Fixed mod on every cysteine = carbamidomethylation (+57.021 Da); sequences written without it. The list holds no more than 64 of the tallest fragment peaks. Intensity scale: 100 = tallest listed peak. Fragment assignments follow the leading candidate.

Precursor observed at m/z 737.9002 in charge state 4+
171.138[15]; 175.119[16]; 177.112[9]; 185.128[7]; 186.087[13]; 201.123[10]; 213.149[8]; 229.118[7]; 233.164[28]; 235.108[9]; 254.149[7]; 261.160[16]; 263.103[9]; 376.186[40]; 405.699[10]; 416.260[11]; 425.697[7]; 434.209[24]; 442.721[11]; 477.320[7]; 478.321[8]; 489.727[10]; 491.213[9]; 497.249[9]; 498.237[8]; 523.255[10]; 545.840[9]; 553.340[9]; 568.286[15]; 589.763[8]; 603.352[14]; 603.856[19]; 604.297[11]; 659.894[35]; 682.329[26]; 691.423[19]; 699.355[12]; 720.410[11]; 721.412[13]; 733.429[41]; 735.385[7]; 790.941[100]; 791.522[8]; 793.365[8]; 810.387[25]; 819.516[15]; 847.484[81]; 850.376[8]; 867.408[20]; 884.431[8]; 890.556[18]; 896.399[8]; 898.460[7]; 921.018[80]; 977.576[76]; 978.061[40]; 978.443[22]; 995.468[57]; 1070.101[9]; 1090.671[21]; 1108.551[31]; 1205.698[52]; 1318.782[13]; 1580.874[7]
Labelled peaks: 175.12 (y1), 416.26 (y3), 691.42 (y5), 819.52 (y6), 890.56 (y7), 1090.67 (y9), 545.84 (y9++), 1205.70 (y10), 603.35 (y10++), 1318.78 (y11), 659.89 (y11++), 733.43 (y12++), 1580.87 (y13), 790.94 (y13++), 847.48 (y14++), 921.02 (y15++), 1070.10 (y18++), 497.25 (b4), 568.29 (b5), 682.33 (b6), 810.39 (b7), 867.41 (b8), 995.47 (b9), 1108.55 (b10), 793.37 (b7-NH3), 850.38 (b8-NH3), 978.44 (b9-NH3), 186.09 (internal AN), 201.12 (internal IS), 229.12 (internal LD), 233.16 (internal IF-CO), 235.11 (internal DF-CO), 261.16 (internal IF), 263.10 (internal DF), 376.19 (internal FLD), 491.21 (internal DFID), 523.26 (internal FLDF), 603.86 (y10++ M+1)
Best hit: VPNWANQGQIFLDFIDISAKFKQIR (medium, 80%); or PVNWANQGQIFLDFIDISAKFKQIR (very low, 20%)
Measured neutral mass: 2947.572 Da

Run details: The sample analysed here came from Drosophila melanogaster. Sample conditions: material: ovary; genotype: transgenic Zucchini-TurboID; treatment: bait: Zucchini-TurboID; extract: streptavidin-enriched biotinylated peptides. The digesting enzyme was trypsin. Acquired on Orbitrap Eclipse with HCD.